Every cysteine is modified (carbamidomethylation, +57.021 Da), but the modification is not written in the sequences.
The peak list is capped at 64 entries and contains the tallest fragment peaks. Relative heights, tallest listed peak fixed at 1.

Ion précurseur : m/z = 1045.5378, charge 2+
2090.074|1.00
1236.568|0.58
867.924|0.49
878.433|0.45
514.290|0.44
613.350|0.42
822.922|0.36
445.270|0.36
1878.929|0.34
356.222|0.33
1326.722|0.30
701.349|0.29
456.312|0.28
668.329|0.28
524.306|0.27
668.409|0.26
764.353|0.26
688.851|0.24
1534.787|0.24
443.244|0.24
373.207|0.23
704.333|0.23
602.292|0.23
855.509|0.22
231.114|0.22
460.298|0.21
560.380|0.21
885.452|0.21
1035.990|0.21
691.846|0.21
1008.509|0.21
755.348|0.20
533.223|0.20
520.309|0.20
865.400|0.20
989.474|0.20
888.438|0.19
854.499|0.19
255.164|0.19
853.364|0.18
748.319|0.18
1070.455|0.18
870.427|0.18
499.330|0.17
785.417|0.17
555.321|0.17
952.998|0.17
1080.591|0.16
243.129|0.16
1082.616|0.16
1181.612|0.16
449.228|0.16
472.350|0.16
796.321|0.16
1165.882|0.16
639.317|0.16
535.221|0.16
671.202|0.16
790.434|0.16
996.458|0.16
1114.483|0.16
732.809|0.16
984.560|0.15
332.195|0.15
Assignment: ELLVSALQELETNNSTSNK
Assignment confidence: 0.90
Modifications: none | Formula: C87H148N24O35 | Theoretical neutral mass: 2089.0539 Da | Share of listed intensity explained: 22% | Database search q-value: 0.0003
Peak assignments: {"1236.568": "y11", "867.924": "y16++", "613.350": "b6", "356.222": "b3", "1326.722": "b12", "524.306": "b5-H2O", "764.353": "y7", "865.400": "y8", "854.499": "b8", "243.129": "b2", "449.228": "y4"}

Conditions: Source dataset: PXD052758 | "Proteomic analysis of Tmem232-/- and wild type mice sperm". Sample: Mus musculus. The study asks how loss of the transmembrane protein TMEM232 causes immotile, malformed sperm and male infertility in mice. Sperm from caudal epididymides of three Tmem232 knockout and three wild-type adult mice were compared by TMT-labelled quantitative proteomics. Sample details: material: sperm from caudal epididymis; time: 8 weeks old; multiplexed genotypes: Tmem232 knockout and wild type. Digestion: trypsin. The instrument was timsTOF Pro. Fragments with a clear isotope pattern were recalculated as singly charged ions.